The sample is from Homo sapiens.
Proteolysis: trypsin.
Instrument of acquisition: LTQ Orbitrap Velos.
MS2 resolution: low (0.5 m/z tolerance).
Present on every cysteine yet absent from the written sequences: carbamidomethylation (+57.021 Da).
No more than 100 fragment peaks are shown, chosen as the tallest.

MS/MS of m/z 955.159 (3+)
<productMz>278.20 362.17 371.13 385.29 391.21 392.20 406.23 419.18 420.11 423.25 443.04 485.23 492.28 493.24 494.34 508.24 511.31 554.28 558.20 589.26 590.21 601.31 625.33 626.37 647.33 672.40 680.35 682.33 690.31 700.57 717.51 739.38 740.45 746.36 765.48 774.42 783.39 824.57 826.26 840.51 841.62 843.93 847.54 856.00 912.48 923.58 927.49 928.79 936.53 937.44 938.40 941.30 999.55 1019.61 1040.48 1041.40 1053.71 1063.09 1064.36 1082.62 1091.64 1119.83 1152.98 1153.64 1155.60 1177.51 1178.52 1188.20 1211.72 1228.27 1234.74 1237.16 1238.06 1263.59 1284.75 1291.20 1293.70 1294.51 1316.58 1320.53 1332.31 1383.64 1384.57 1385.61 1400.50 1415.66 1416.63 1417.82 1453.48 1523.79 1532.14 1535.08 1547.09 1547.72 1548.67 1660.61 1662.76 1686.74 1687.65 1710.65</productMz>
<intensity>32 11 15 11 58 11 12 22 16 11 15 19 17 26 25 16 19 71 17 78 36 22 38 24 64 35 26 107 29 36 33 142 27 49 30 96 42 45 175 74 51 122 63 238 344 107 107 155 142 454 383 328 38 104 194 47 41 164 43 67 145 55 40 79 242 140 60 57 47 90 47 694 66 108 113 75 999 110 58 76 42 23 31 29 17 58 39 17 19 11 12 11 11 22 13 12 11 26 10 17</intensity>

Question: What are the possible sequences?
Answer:
1) AQEIAM[Oxidation]QNR[Label:13C(6)]LPCIYLVDSGGAYLPR[Label:13C(6)] (prob. 0.99)

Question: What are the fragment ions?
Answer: 278.20 = y2 | 391.21 = y3 | 554.28 = y4 | 625.33 = y5 | 682.33 = y6 | 739.38 = y7 | 826.26 = y8 | 941.30 = y9 | 1040.48 = y10 | 1153.64 = y11 | 1316.58 = y12 | 1686.74 = y15 | 843.93 = y15^2 | 1211.72 = y21^2 | 1064.36 = b9 | 1177.51 = b10 | 589.26 = b10^2 | 1547.72 = b13 | 774.42 = b13^2 | 856.00 = b14^2 | 912.48 = b15^2 | 1019.61 = b17^2 | 1063.09 = b18^2 | 1091.64 = b19^2 | 1155.60 = b21^2 | 1237.16 = b22^2 | 1293.70 = b23^2 | 1228.27 = b22-H2O^2 | 1284.75 = b23-H2O^2 | 392.20 = y3 isotope | 740.45 = y7 isotope | 1041.40 = y10 isotope | 1178.52 = b10 isotope | 1548.67 = b13 isotope | 1687.65 = y15 isotope

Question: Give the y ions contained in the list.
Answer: y2, y3, y4, y5, y6, y7, y8, y9, y10, y11, y12, y15 and y21.

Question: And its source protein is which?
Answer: Methylcrotonoyl-CoA carboxylase beta chain, mitochondrial (MCCC2, Q9HCC0), residues 156 to 180.